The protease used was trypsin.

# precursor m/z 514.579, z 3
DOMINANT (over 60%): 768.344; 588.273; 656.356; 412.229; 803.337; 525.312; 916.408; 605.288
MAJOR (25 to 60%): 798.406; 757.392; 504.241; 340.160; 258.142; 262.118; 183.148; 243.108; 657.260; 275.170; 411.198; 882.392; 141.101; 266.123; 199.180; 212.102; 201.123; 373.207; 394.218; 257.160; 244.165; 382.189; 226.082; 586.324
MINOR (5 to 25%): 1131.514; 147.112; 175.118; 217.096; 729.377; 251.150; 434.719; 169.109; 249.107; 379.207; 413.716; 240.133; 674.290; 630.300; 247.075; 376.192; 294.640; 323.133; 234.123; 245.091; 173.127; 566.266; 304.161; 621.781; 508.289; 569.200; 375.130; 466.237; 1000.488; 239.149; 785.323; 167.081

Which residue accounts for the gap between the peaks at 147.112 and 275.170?
For a gap of 128.058, the match is glutamine (Q), with residue mass 128.059.

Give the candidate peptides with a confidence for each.
APNQMDQTMLHQK 99%

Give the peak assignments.
141.101 (a2), 147.112 (y1), 257.160 (y2-18), 258.142 (y2-17), 275.170 (y2), 340.160 (internal PNQ), 375.130 (internal QMD), 379.207 (y6^2), 382.189 (internal MLH), 394.218 (y3-18), 411.198 (b4), 412.229 (y3), 434.719 (y7-17^2), 508.289 (y4-17), 525.312 (y4), 566.266 (y9^2), 621.781 (y10-17^2), 630.300 (y10^2), 656.356 (y5), 657.260 (b6), 757.392 (y6), 785.323 (b7), 1000.488 (y8), 1131.514 (y9)

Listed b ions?
b4, b6 and b7.

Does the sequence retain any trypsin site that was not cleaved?
No, none.

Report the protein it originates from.
DEAD-box ATP-dependent RNA helicase 40 (RH40, Q9SQV1), residues 302 to 314 (other genes whose proteins hold it: 2).

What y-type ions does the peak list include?
y1, y2, y3, y4, y5, y6, y8, y9 and y10.